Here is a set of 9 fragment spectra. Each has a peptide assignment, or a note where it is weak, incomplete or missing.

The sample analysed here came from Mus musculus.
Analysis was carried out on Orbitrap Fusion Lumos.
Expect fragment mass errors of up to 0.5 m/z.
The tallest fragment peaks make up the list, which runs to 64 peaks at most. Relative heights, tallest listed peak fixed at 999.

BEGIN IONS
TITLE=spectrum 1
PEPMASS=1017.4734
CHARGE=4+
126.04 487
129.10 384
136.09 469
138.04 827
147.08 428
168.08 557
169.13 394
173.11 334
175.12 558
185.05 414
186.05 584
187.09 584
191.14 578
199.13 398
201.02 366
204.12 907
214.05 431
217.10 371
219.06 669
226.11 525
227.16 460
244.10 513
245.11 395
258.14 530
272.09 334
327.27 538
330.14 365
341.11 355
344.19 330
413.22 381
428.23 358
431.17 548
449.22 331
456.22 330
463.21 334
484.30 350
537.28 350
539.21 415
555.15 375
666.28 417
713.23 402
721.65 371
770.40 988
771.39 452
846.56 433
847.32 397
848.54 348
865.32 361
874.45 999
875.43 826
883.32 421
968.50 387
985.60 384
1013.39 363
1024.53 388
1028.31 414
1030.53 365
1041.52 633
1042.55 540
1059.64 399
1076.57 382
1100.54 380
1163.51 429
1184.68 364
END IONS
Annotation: no assignments
Match: unassigned

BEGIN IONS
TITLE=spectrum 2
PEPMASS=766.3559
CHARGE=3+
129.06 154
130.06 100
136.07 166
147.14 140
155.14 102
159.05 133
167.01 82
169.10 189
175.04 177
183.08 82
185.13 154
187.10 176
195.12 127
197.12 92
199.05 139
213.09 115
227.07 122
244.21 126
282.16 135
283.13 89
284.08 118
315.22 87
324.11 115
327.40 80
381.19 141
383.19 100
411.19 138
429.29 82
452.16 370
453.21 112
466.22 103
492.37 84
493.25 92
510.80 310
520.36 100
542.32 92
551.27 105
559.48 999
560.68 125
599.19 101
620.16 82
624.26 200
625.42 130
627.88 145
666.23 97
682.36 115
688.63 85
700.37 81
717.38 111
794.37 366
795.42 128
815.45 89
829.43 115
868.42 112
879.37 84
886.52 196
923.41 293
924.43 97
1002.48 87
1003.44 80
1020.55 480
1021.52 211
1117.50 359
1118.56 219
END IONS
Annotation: 559.48 is y(10)^2+; 1020.55 is y(9); 452.16 is y(3); 794.37 is y(7); 1117.50 is y(10); 510.80 is y(9)^2+; 923.41 is y(8); 1118.56 is y(10) isotope; 1021.52 is y(9) isotope; 624.26 is y(5); 169.10 is b(2)-H2O; 175.04 is y(1); 187.10 is b(2); 136.07 is Y immonium; 159.05 is a(2); 795.42 is y(7) isotope; 284.08 is y(4)^2+; 829.43 is b(8)-H3PO4; 453.21 is y(3) isotope; 924.43 is y(8) isotope; 1002.48 is y(9)-H2O; 492.37 is b(10)-H3PO4^2+
Match: SVTFS(ph)PDLGPVPPEGLGDYNR - fair, 80% or SVT(ph)FSPDLGPVPPEGLGDYNR - speculative, 15%
Localization is not certain.

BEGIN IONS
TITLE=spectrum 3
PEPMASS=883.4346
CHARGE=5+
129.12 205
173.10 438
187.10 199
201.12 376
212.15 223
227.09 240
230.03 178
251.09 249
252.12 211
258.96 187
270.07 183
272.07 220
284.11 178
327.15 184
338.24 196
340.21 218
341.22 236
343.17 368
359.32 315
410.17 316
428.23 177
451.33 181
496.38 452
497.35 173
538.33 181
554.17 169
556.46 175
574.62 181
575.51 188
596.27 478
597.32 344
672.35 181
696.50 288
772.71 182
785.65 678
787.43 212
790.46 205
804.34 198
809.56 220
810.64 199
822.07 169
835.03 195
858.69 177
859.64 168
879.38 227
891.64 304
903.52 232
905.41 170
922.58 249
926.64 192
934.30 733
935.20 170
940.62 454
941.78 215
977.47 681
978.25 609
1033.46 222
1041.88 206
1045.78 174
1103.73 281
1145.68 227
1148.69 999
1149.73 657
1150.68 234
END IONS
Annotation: no assignments
Match: no reliable match

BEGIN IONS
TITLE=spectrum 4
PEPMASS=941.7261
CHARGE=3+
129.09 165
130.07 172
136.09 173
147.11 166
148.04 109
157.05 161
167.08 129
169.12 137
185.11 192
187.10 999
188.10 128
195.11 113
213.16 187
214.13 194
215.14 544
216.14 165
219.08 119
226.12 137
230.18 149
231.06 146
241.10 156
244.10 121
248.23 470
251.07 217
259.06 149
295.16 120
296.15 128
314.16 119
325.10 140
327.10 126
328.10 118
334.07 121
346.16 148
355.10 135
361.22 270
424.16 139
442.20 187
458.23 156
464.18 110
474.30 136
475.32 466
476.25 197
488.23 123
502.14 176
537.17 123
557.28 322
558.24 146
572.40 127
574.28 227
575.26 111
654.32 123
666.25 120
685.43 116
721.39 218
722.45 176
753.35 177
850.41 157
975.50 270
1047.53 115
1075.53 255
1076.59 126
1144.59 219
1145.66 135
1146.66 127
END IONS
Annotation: no assignments
Match: none found

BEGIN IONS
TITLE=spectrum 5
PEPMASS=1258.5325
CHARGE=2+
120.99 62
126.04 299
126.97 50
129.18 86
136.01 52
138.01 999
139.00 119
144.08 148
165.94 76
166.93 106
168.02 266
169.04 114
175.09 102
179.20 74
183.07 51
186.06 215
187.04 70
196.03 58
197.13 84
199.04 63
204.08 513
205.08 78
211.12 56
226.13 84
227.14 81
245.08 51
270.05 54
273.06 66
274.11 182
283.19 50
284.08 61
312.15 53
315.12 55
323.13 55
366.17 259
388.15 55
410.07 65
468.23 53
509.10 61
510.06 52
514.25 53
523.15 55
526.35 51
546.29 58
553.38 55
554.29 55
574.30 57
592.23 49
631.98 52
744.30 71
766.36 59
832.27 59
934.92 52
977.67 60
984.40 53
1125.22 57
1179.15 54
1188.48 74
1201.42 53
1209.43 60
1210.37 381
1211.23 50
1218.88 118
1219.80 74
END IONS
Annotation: no assignments
Match: no reliable match

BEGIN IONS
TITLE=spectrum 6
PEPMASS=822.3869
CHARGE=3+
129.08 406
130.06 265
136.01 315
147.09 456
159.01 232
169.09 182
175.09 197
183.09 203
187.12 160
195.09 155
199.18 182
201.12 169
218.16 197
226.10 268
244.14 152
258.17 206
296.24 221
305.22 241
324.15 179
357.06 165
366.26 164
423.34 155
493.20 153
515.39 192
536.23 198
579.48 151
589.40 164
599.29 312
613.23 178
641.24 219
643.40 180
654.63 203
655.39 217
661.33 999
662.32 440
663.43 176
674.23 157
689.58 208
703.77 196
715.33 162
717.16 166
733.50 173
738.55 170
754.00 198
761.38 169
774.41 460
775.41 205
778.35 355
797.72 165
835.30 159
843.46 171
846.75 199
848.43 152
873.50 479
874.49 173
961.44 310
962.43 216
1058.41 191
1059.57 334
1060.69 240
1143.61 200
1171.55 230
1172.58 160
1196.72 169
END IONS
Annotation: 661.33 is y(7); 873.50 is y(9); 774.41 is y(8); 147.09 is y(1); 662.32 is y(7) isotope; 129.08 is y(1)-H2O; 778.35 is b(7); 1059.57 is y(10); 599.29 is y(11)^2+; 961.44 is b(10)-H3PO4; 305.22 is y(3); 1060.69 is y(10) isotope; 159.01 is W immonium; 1171.55 is b(12)-H3PO4; 641.24 is b(6); 655.39 is y(12)^2+; 962.43 is b(10)-H3PO4 isotope; 775.41 is y(8) isotope; 183.09 is b(2)-H2O; 218.16 is y(2); 703.77 is b(13)^2+ or y(13)^2+; 874.49 is y(9) isotope; 738.55 is y(14)-H3PO4^2+; 201.12 is b(2); 1196.72 is y(11); 1172.58 is b(12)-H3PO4 isotope; 835.30 is b(8); 493.20 is y(5)
Match: LSSESHHGGS(ph)PIHWVLPAGMSAK - good, 90%
Precursor error: +1.2 ppm

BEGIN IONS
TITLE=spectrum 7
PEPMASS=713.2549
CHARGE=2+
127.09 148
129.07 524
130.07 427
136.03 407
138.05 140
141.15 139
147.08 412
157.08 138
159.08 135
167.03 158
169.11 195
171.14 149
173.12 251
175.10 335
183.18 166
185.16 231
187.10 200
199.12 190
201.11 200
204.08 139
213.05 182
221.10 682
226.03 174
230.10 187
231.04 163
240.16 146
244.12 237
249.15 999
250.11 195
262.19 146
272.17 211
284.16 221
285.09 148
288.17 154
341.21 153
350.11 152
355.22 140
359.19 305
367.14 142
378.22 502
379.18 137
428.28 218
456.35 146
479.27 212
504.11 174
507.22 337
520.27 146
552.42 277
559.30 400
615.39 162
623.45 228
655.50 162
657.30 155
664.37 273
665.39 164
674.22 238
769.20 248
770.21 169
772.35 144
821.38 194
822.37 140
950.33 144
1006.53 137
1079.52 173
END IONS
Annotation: 249.15 is b(2); 221.10 is a(2); 129.07 is y(1)-H2O; 378.22 is b(3); 147.08 is y(1); 559.30 is y(5)-H3PO4; 507.22 is b(4); 359.19 is y(3); 664.37 is parent-H3PO4^2+; 769.20 is b(6); 674.22 is y(6)-H3PO4; 244.12 is y(2)-H2O; 428.28 is y(4)-H3PO4; 479.27 is a(4); 821.38 is y(7)-H3PO4; 1079.52 is y(9)-H3PO4; 657.30 is y(5); 341.21 is y(3)-H2O; 350.11 is a(3); 262.19 is y(2); 950.33 is y(8)-H3PO4; 772.35 is y(6); 379.18 is b(3) isotope
Match: (pyro)-QHEEFDMS(ph)PDK - firm, 99%
Precursor error: -0.2 ppm

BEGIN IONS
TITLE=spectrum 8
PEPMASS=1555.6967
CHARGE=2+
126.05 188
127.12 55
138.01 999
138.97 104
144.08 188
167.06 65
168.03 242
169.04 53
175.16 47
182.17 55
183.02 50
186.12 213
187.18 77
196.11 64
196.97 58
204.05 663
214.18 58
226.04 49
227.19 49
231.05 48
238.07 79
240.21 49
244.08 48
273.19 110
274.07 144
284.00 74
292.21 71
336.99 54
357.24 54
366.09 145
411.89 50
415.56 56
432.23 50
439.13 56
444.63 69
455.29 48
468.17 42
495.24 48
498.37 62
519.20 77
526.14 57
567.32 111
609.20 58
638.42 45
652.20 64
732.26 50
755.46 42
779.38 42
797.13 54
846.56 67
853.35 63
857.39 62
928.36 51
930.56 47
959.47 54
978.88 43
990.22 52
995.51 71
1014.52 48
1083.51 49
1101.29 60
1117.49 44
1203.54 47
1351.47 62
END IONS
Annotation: no assignments
Match: no reliable match

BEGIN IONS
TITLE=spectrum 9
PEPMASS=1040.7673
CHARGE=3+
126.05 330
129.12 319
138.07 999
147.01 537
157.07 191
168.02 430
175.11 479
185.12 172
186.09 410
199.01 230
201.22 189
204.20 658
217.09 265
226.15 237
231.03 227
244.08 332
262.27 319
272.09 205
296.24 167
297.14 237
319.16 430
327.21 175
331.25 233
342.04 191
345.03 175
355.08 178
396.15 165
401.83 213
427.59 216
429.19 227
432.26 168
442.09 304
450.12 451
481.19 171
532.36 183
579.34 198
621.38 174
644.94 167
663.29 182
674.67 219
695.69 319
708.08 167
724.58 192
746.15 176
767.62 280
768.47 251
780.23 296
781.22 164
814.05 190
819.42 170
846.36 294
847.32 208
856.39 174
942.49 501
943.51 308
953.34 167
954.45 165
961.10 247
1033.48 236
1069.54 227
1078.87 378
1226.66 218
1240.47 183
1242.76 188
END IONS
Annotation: no assignments
Match: not identified